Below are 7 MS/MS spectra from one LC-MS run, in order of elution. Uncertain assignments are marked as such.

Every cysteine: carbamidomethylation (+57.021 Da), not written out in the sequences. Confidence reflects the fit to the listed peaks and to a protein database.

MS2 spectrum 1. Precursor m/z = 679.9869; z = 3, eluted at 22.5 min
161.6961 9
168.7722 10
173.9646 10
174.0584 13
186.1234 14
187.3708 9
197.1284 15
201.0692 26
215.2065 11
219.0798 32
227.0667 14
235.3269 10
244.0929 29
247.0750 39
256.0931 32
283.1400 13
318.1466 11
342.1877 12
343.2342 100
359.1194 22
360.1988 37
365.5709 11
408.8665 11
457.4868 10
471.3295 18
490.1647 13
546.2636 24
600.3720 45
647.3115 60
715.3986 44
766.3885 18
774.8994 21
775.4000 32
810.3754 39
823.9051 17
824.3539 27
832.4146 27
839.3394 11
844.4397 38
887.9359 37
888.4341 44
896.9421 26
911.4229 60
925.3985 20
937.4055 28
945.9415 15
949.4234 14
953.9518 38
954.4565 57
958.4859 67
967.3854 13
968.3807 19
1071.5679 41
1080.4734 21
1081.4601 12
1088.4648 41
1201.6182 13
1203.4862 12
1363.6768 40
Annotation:
  343.23 y3 +PVK
  471.33 y4 +K
  600.37 y5 +E
  715.40 y6 +D
  844.44 y7 +E
  958.49 y8 +N
  1071.57 y9 +L
  1363.68 y11 +YE
  774.90 y13²⁺ +GK
  832.41 y14²⁺ +N(+0.98)
  953.95 y16²⁺ +DQ
  247.08 b2 +MD
  490.16 b4 +QN(+0.98)
  967.39 b8
  1080.47 b9 +L
  766.39 y13-NH3²⁺
  823.91 y14-NH3²⁺
  887.94 y15-NH3²⁺
  219.08 a2
  186.12 int GK
  197.13 int PV
  244.09 int DQ
  359.12 int DQN(+0.98)
  775.40 y13²⁺+i
  888.43 y15-NH3²⁺+i
  954.46 y16²⁺+i
Candidates, best first:
1) MDQN(+0.98)GKYELNEDEKPVK (99%)
Formula: C86H136N22O33S
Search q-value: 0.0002
Protein match: VWFA domain-containing protein (Fjoh_2058, A5FI82)
Stretches of unproven order: G5-K6, Y7-E8, P15-K17

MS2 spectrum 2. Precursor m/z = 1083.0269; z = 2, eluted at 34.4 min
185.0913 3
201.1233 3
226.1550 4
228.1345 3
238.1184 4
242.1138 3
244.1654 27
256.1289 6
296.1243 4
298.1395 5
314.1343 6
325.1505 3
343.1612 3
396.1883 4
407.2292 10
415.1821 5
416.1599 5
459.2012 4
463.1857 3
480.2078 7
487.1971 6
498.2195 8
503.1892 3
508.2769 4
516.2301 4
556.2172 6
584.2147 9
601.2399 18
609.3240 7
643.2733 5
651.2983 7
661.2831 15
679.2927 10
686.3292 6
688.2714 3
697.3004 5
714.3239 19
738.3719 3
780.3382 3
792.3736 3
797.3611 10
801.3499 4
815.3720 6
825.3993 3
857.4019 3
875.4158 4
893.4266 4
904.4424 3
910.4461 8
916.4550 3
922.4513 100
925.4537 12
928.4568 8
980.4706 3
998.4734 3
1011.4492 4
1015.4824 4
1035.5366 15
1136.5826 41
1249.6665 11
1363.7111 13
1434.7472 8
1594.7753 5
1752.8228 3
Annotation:
  244.17 y2 +PK
  407.23 y3 +Y
  508.28 y4 +T
  609.32 y5 +T
  738.37 y6 +E
  825.40 y7 +S
  922.45 y8 +P
  1035.54 y9 +I
  1136.58 y10 +T
  1249.67 y11 +I
  1363.71 y12 +N
  1434.75 y13 +A
  1594.78 y14 +C
  925.45 y17²⁺ +PGT
  226.16 y2-H2O
  904.44 y8-H2O
  916.46 y17-H2O²⁺
  298.14 b3-H2O
  1011.45 b10-H2O
  201.12 a2
  185.09 int SP
  228.13 int NI
  238.12 int PGT-H2O
  242.11 int SPG
  256.13 int PGT
  296.12 int PSE-H2O
  314.13 int PSE
  343.16 int SPGT
  415.18 int PSET
  416.16 int PGTC
  459.20 int CANI
  487.20 int PGTCA
  516.23 int PSETT
  601.24 int PGTCAN
  679.29 int PSETTY
Candidates, best first:
1) EVSPGTCANITIPSETTYPK (99%)
Formula: C93H149N23O34S
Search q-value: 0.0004
Protein match: Hypothetical lipoprotein (Fjoh_0263, A5FNB9)
Stretches of unproven order: E1-S3, P4-T6, P19-K20

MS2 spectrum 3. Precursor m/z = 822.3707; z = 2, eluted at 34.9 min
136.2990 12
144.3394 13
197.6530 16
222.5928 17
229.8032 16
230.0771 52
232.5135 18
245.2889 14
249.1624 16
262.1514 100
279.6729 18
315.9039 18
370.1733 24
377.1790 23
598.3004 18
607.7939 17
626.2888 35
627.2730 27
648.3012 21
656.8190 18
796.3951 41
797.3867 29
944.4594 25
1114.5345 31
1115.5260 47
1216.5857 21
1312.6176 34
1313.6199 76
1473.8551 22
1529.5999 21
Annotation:
  262.15 y2 +SR
  377.18 y3 +N(+0.98)
  627.27 y5 +SY
  797.39 y7 +GI
  944.46 y8 +F
  1115.53 y10 +GN
  1313.62 y12 +PT
  230.08 b2 +DN
  648.30 y12-H2O²⁺
  370.17 int PTGN
Candidates, best first:
1) DNTPTGNFGISYN(+0.98)SR (99%)
Formula: C69H102N20O27
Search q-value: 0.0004
Protein match: Uncharacterized protein (Fjoh_0601, A5FMD1)
Stretches of unproven order: D1-N2, P4-T5, G6-N7, G9-I10, S11-Y12, S14-R15

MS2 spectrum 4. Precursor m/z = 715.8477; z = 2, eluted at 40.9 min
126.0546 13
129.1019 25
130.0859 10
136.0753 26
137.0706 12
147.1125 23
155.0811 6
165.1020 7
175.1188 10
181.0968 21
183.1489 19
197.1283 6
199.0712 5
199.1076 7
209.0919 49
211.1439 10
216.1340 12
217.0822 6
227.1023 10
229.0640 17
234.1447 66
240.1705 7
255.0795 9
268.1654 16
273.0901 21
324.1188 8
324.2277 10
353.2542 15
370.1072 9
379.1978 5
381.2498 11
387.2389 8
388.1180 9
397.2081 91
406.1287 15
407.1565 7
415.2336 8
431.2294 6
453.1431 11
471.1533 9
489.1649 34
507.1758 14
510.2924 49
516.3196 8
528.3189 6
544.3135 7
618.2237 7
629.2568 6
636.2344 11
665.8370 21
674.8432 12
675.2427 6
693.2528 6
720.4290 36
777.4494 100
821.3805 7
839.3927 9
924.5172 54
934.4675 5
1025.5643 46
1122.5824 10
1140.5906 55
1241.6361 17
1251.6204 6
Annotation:
  147.11 y1 +K
  234.14 y2 +S
  397.21 y3 +Y
  510.29 y4 +I
  720.43 y6 +PI
  777.45 y7 +G
  924.52 y8 +F
  1025.56 y9 +T
  1140.59 y10 +D
  1241.64 y11 +T
  406.13 b3 +(+42.01)-M(+15.99)TD
  507.18 b4 +T
  129.10 y1-H2O
  130.09 y1-NH3
  216.13 y2-H2O
  379.20 y3-H2O
  1122.58 y10-H2O
  227.10 b2-CH4SO
  273.09 b2-H2O
  388.12 b3-H2O
  489.16 b4-H2O
  636.23 b5-H2O
  693.25 b6-H2O
  155.08 int GP
  183.15 int PI-CO
  199.07 int TD-H2O
  211.14 int PI
  217.08 int TD
  268.17 int GPI
  324.23 int PII
  381.25 int GPII
  415.23 int FGPI
  136.08 immonium Y
Candidates, best first:
1) (+42.01)-M(+15.99)TDTFGPIIYSK (90%)
Formula: C65H99N13O21S
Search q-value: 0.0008
Protein match: RagB/SusD domain protein (Fjoh_4558, A5FB66)
Stretches of unproven order: P7-I8

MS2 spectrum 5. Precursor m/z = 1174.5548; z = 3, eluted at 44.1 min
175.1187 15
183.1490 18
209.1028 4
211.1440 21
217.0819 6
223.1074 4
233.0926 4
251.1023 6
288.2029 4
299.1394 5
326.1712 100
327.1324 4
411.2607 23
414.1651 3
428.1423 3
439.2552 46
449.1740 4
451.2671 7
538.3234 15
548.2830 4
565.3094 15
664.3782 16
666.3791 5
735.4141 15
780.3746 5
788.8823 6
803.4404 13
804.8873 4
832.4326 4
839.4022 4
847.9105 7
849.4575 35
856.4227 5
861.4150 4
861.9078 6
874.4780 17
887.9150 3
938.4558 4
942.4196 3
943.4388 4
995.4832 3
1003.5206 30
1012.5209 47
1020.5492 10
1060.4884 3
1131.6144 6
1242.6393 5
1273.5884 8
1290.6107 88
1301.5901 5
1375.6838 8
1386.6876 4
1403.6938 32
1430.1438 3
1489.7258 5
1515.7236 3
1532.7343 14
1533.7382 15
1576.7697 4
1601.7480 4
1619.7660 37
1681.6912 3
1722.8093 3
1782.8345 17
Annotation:
  175.12 y1 +R
  288.20 y2 +L
  451.27 y3 +Y
  565.31 y4 +N
  664.38 y5 +V
  735.41 y6 +A
  849.46 y7 +N
  1012.52 y8 +Y
  1290.61 y10 +DY
  1403.69 y11 +I
  1532.73 y12 +E
  1619.77 y13 +S
  1782.83 y14 +Y
  211.14 b2 +(+26.02)-IA
  326.17 b3 +D
  439.26 b4 +I
  538.32 b5 +V
  666.38 b6 +Q
  803.44 b7 +H
  874.48 b8 +A
  1003.52 b9 +E
  1131.61 b10 +K
  1375.68 b12 +ED
  1489.73 b13 +N
  1576.77 b14 +S
  788.88 b14²⁺
  548.28 y4-NH3
  832.43 y7-NH3
  1273.59 y10-NH3
  1515.72 y12-NH3
  1601.75 y13-H2O
  1242.64 b11-H2O
  780.37 b14-NH3²⁺
  1722.81 b15-NH3
  861.42 b15-H2O²⁺
  861.91 b15-NH3²⁺
  943.44 b16-NH3²⁺
  183.15 a2
  411.26 a4
  209.10 int HA
  217.08 int SE
  223.11 int SY-CO
  233.09 int SY-H2O
  251.10 int SY
  299.14 int YY-CO
  327.13 int YY
  414.17 int SYY
  1533.74 y12+i
Candidates, best first:
1) (+26.02)-IADIVQHAEKEDNSYYSEIDYYNAVNYLR (90%)
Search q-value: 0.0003
Protein match: Hypothetical lipoprotein (Fjoh_1698, A5FJ83)
Stretches of unproven order: I1-A2, E11-D12, D20-Y21

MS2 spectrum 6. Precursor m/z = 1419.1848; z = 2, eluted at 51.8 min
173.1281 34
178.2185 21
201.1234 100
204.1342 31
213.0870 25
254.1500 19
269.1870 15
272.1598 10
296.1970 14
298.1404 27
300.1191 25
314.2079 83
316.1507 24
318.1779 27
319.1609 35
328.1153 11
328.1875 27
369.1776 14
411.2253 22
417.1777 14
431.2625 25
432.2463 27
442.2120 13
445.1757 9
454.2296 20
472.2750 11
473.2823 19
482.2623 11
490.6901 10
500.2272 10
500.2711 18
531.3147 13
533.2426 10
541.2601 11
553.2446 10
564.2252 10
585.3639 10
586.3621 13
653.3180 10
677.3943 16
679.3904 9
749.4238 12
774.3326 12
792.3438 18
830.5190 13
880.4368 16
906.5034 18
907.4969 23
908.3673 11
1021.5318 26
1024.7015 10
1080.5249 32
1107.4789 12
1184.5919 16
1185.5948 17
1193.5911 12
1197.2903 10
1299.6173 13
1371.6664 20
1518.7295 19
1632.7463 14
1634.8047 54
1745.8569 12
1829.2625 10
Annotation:
  204.13 y2 +GK
  319.16 y3 +N(+0.98)
  432.25 y4 +L
  531.31 y5 +V
  749.42 y7 +AF
  907.50 y9 +GT
  1021.53 y10 +N
  1184.59 y11 +Y
  1299.62 y12 +D
  1632.75 y15 +DFA
  1745.86 y16 +L
  201.12 b2 +SL
  314.21 b3 +L
  296.20 b3-H2O
  173.13 a2
  300.12 int PDS
  328.12 int DPD
  328.19 int LVD
  431.26 int AFVL
  1185.59 y11+i
Candidates, best first:
1) SLLVDPDSYTLDFADYNGTAFVLN(+0.98)GK at M+1 (80%)
2) SLLVDPDSYTLDFADYN(+0.98)GTAFVLNGK at M+1 (5%)
3) another sequence or form (15%)
Protein match: Peptidase S41, subfamily S41A unassigned peptidases (Fjoh_0093, A5FNT1)

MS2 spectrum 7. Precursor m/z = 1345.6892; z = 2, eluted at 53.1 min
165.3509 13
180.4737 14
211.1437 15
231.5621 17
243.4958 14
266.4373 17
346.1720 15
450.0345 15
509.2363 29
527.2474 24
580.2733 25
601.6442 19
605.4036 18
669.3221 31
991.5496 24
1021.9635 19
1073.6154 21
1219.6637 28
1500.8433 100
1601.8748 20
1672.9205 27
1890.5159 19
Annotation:
  991.55 y8
  1219.66 y10 +ID
  1500.84 y13 +PAI
  1601.87 y14 +T
  1672.92 y15 +A
  211.14 b2 +(+26.02)-IA
  527.25 b5 +DNS
  669.32 b7 +AA
  509.24 b5-H2O
  580.27 b6-H2O
Candidates, best first:
1) (+26.02)-IADNSAAM(+15.99)TTATPAIIDINYILAER (40%)
2) another sequence or form (60%)

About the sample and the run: The sample derives from Flavobacterium johnsoniae UW101. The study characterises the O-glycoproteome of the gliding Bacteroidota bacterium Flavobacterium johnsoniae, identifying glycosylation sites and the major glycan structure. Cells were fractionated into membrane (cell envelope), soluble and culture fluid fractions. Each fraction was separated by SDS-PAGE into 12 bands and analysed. Experimental condition: strain: UW101; extract: SDS-PAGE gel bands, trypsin digest. Peptides were generated by digestion with trypsin. Mass spectrometer: Orbitrap Fusion Lumos.